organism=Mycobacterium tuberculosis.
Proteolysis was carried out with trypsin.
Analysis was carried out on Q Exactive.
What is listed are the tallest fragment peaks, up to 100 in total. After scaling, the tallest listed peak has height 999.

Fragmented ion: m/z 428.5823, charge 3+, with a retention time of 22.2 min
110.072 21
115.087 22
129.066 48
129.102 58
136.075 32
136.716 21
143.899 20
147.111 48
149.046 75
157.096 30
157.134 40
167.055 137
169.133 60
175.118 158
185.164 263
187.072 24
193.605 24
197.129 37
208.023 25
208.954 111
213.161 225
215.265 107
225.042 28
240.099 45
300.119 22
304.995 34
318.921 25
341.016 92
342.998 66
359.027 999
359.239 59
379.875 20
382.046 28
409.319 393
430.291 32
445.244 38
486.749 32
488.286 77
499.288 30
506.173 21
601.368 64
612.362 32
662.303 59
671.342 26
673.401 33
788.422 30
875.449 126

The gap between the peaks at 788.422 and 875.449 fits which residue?
Spacing 87.027 -> serine (S), residue mass 87.032.

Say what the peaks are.
y1 at 175.118; y5 at 673.401; y6 at 788.422; y7 at 875.449; y8^2 at 486.749; b2 at 213.161; a2 at 185.164; internal-PSD at 300.119; internal-EQIK at 499.288

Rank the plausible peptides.
1. VLVPSDEQIKR	almost certain